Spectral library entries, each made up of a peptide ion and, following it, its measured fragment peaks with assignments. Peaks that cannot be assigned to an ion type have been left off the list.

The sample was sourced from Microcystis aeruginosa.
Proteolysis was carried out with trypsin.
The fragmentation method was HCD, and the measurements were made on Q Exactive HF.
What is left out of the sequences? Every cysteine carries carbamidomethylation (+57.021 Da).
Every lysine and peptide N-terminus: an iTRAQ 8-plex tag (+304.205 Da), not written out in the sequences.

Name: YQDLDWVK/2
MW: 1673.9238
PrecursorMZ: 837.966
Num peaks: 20
101.07 6 Imm-Q
136.08 14 Imm-Y
159.09 37 Imm-W
305.21 41 tag ion
440.28 23 a1
451.31 100 y1
468.27 65 b1
550.38 23 y2
568.34 8 a2
596.33 21 b2
711.36 64 b3
736.46 28 y3
796.44 6 a4
824.44 15 b4
851.49 7 y4
939.47 75 b5
964.56 10 y5
1097.55 8 a6
1125.55 17 b6
1224.61 15 b7
Est. probability: 0.99